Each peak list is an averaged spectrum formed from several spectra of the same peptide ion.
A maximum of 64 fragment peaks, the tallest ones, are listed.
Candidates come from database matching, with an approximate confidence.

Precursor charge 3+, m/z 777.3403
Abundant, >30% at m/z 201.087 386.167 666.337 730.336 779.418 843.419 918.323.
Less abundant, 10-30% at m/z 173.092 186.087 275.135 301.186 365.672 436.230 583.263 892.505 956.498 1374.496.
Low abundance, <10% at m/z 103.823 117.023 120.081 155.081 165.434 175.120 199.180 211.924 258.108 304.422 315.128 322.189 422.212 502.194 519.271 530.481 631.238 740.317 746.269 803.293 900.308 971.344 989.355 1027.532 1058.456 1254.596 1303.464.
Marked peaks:
120.081 → immonium F
173.092 → a2
175.120 → y1
186.087 → int. GQ
201.087 → b2
258.108 → b3
315.128 → int. EGQ
322.189 → y2
365.672 → y5²⁺
386.167 → b4
422.212 → y6²⁺
436.230 → y3
502.194 → int. PDAAM[Oxidation]
519.271 → y4-CH4SO
583.263 → y4
631.238 → int. PDAAM[Oxidation]E
666.337 → y5-CH4SO
730.336 → y5
740.317 → b8
779.418 → y6-CH4SO
843.419 → y6
892.505 → y7-CH4SO
956.498 → y7
1027.532 → y8
1303.464 → b13
1374.496 → b14
Suggested sequence: AEGQPDAAM[Oxidation]EDGDALIFM[Oxidation]NFR [firm]
PTMs: oxidation on M9 and oxidation on M18
Molecular formula: C98H148N26O36S2
Calculated mass: 2328.9991 Da
Share of listed intensity explained: 79%
Protein's organism: Escherichia coli
Order taken from the database: A1-E2, P5-A8, M9-D13

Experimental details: Organism: Escherichia coli. Ions fragmented via HCD.